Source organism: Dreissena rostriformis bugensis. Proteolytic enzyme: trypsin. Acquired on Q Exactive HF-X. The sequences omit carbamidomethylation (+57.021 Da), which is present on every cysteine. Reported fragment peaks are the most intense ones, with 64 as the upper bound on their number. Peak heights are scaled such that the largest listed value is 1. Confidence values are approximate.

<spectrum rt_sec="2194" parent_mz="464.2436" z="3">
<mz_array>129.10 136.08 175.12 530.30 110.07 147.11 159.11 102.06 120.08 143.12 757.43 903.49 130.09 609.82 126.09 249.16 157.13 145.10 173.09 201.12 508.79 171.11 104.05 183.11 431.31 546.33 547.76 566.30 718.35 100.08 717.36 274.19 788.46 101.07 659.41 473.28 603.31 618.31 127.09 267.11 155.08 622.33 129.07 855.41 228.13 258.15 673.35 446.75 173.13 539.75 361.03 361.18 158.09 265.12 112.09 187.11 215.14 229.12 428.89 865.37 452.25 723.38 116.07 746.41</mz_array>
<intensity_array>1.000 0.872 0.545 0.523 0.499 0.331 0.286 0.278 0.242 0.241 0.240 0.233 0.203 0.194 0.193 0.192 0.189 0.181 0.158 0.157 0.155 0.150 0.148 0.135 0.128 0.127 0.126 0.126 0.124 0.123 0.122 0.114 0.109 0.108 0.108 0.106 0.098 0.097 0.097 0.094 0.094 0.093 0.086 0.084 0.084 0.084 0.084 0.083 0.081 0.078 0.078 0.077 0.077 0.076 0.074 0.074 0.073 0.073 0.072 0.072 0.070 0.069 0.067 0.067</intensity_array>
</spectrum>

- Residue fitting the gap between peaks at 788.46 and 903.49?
  Gap 115.03: aspartate (D), residue mass 115.03.

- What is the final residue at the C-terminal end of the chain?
  Arginine, written R.

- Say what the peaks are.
  175.12: y1; 431.31: y3; 546.33: y4; 659.41: y5; 788.46: y6; 903.49: y7; 452.25: y7++; 508.79: y8++; 566.30: y9++; 609.82: y10++; 173.09: b2; 158.09: y1-NH3; 155.08: b2-H2O; 145.10: a2; 102.06: Imm-E; 112.09: Imm-R-NH3

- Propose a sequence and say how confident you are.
  ATSDLDEIDKKR
Match confidence: very strong

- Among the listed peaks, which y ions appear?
  y1, y3, y4, y5, y6, y7, y8, y9 and y10.